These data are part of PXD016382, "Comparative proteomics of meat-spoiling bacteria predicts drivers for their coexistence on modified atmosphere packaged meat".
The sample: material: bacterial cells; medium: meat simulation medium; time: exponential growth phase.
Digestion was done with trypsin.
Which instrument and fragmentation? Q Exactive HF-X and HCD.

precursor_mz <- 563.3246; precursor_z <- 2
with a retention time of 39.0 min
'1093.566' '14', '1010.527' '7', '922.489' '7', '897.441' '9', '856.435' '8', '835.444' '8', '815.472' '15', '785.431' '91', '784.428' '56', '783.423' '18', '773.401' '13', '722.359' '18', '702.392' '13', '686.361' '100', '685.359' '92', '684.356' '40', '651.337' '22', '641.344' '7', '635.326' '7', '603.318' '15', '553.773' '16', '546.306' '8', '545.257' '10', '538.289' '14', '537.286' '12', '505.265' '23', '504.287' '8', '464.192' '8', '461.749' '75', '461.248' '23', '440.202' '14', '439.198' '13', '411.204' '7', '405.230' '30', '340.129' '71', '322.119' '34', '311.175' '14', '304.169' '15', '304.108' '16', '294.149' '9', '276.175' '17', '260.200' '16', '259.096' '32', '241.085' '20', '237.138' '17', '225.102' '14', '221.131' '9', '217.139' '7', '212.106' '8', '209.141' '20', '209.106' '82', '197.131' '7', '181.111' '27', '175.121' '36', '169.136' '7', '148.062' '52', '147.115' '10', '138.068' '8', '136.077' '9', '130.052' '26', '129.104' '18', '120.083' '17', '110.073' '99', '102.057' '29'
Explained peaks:
y1 147.115
y7 603.318
y8 702.392
y9 815.472
b2 212.106
b3 311.175
y1-H2O 129.104
y8-NH3 685.359
b3-NH3 294.149
What it could be: {"NPVLVGDAGVGK": "85%"}
PTMs: none | Elemental formula: C49H84N14O16 | Calculated monoisotopic mass: 1124.6190 Da | Mass error: +13.9 ppm | Explained intensity: 12% | Bond coverage: 5 of 11 | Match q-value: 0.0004 | Neutral mass: 1124.635 Da